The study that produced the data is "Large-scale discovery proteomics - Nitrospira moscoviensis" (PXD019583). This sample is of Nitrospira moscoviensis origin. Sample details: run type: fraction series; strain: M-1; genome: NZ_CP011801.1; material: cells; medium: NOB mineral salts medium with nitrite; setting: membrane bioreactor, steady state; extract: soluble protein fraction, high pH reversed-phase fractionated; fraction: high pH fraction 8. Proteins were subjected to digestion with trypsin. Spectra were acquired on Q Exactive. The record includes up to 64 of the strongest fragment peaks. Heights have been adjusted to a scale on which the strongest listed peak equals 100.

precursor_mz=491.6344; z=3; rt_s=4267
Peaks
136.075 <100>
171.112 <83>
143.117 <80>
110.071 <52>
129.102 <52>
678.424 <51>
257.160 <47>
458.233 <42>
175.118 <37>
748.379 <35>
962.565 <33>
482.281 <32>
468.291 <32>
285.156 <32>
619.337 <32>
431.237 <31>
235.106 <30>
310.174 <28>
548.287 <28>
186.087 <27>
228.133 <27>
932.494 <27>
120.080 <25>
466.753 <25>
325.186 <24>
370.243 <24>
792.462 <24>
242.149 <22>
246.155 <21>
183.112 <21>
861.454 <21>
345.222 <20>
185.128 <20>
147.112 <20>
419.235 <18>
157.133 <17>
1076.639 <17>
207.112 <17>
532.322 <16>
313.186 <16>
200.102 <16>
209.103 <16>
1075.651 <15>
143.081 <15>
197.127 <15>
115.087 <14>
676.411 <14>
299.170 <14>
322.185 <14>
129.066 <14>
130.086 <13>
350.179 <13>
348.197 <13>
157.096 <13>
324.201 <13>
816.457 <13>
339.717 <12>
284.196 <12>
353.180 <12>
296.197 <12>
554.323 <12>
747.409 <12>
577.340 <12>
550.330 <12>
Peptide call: LGAGVLGLNPLHALK (confidence 99%)
Molecular formula: C68H117N19O17; Calculated monoisotopic mass: 1471.8875 Da; Mass error: -4.1 ppm; Bond coverage: 9 of 14; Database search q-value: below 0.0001; Taxon: Nitrospira moscoviensis; Neutral mass: 1471.881 Da; Order taken from the database: L1-G2, G7-L8, P10-L11, H12-L14
Identified fragments: y1+ at 147.112, y4+ at 468.291, y6+ at 678.424, y6++ at 339.717, y7+ at 792.462, y9+ at 962.565, y10+ at 1075.651, b2+ at 171.112, b3+ at 242.149, b4+ at 299.170, y1-H2O+ at 129.102, y1-NH3+ at 130.086, b7-H2O+ at 550.330, a2+ at 143.117, internal-GAG at 186.087, internal-AGV at 228.133, internal-LGL at 284.196, internal-GLN at 285.156, internal-LHA at 322.185, internal-LNP at 325.186, internal-PLHA at 419.235, internal-PLHAL at 532.322, imm H at 110.071
Likely co-fragmented peptide: QAGILAAAGIYALEHHVAR [z=4] - y1+ at 175.118, b2+ at 200.102, y2+ at 246.155, y3+ at 345.222, y4+ at 482.281, b6+ at 554.323, y5+ at 619.337, y6+ at 748.379